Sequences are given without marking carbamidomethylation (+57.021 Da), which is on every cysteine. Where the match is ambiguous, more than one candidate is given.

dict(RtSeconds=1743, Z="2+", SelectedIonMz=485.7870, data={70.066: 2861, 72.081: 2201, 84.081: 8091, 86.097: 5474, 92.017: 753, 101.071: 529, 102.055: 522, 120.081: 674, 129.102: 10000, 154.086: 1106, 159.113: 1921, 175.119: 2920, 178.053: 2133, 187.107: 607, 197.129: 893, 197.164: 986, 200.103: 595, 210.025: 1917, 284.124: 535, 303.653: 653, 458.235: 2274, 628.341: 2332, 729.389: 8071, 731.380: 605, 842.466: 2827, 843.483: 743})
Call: KLTGLPGER, probability 0.99
Mass error: -1.3 ppm | Share of listed intensity explained: 58% | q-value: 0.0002 | Protein match: Alanine--tRNA ligase (alaS, A0A9R0NV71) | Position in protein: 141-149 | Neutral mass: 969.559 Da
Fragment ions: Imm-P = 70.066, Imm-K-NH3 = 84.081, Imm-L/I = 86.097, Imm-E = 102.055, y1 = 175.119, int(PGE) = 284.124, y4 = 458.235, y6 = 628.341, y7 = 729.389, y8 = 842.466

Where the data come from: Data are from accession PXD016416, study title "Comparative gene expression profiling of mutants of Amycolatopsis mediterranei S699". This one is from Amycolatopsis mediterranei S699. Sample details: material: cells. Digest: trypsin. Mass spectrometer: Q Exactive.